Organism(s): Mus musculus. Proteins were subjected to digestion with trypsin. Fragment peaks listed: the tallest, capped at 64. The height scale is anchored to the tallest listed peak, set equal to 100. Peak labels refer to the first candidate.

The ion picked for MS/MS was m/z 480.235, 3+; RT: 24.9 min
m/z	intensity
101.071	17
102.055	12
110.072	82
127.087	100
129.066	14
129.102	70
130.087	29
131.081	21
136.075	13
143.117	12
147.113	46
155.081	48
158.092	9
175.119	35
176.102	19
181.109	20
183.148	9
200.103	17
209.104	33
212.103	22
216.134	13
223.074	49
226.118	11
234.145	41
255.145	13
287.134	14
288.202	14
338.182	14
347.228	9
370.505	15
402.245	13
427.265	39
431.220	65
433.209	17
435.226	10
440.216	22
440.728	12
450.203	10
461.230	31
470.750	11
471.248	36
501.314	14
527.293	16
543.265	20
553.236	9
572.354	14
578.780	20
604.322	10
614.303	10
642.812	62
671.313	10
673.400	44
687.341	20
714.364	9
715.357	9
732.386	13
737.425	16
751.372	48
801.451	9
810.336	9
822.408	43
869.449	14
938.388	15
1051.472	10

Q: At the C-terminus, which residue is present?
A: K (lysine).

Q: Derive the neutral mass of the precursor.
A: Result 1437.683 Da; calc: (m/z − 1.00728) × 3.

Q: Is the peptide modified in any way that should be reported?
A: No, nothing to report.

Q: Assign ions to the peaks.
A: 147.113 -> y1, 234.145 -> y2, 347.228 -> y3, 732.386 -> y6, 869.449 -> y7, 435.226 -> y7(2+), 543.265 -> y9(2+), 578.780 -> y10(2+), 614.303 -> y11(2+), 642.812 -> y12(2+), 461.230 -> y13(3+), 155.081 -> b2, 212.103 -> b3, 129.102 -> y1-H2O, 130.087 -> y1-NH3, 216.134 -> y2-H2O, 715.357 -> y6-NH3, 127.087 -> a2, 200.103 -> internal GAA, 226.118 -> internal PGA, 287.134 -> internal GAAS, 101.071 -> immonium Q, 102.055 -> immonium E, 110.072 -> immonium H

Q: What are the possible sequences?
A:
- GPGAASEHQQEISK - firm, 99%